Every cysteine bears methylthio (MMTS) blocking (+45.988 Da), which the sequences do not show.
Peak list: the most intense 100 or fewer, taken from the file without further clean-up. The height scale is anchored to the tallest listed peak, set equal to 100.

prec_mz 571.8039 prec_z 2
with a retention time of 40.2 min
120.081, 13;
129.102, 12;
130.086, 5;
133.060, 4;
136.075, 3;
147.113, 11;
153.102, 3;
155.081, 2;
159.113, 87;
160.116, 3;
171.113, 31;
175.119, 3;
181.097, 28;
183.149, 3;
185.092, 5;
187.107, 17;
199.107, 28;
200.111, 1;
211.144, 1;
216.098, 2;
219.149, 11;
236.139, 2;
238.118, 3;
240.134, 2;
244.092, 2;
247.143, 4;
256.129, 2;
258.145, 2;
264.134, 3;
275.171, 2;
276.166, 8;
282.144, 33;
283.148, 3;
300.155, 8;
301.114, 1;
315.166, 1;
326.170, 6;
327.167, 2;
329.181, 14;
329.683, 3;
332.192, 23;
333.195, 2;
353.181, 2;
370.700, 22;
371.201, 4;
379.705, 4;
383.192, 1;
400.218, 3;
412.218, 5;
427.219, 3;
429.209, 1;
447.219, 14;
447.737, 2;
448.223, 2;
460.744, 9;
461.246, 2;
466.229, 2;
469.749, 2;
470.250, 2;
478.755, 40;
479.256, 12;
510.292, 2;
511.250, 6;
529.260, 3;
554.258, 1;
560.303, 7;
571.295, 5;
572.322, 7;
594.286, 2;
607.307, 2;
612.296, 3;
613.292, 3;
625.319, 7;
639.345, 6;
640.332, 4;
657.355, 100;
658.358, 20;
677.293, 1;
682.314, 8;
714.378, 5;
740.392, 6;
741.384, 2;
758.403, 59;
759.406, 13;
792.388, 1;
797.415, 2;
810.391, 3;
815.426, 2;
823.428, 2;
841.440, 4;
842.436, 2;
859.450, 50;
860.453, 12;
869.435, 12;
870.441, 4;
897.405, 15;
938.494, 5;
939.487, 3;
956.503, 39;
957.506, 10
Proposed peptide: SVPTTPIDGQK
Assignment confidence: 0.99
Also possible: none close
Formula: C49H83N13O18
Calculated monoisotopic mass: 1141.5979 Da
Precursor error: -4.1 ppm
Matched intensity: 81%
Cleavages seen: 9 of 10
Taxon: Marchantia polymorpha
Neutral mass: 1141.593 Da
Stretches of unproven order: S1-V2
What each peak is:
- 657.355: y6
- 159.113: a2
- 758.403: y7
- 859.450: y8
- 478.755: y9^2
- 956.503: y9
- 282.144: int. PTT-H2O
- 171.113: int. PT-CO
- 181.097: int. PT-H2O
- 199.107: int. PT
- 332.192: y3
- 370.700: y7-H2O^2
- 658.358: y6+i
- 187.107: b2
- 447.219: y4
- 329.181: y6^2
- 759.406: y7+i
- 479.256: y9^2+i
- 129.102: y1-H2O
- 860.453: y8+i
- 147.113: y1
- 957.506: y9+i
- 300.155: int. PTT
- 625.319: int. PTTPID
- 560.303: y5
- 740.392: y7-H2O
- 511.250: int. PIDGQ
- 639.345: y6-H2O
- 326.170: int. PID
- 130.086: y1-NH3
- 938.494: y9-H2O
- 371.201: y7-H2O^2+i
- 640.332: y6-NH3
- 379.705: y7^2
- 841.440: y8-H2O
- 329.683: y6^2+i
- 160.116: a2+i
- 283.148: int. PTT-H2O+i
- 183.149: int. PI-CO
- 427.219: int. TPID
- 470.250: y9-H2O^2+i
- 469.749: y9-H2O^2
- 258.145: y2-NH3
- 333.195: y3+i
- 510.292: int. PTTPI
- 275.171: y2
- 448.223: y4+i
- 842.436: y8-H2O+i
- 315.166: y3-NH3
- 429.209: y4-H2O
- 383.192: int. PIDG
- 200.111: int. PT+i
- 301.114: int. DGQ
- 211.144: int. PI

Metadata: Organism(s): Marchantia polymorpha. Protease: trypsin. Instrument: Orbitrap Exploris 480, HCD.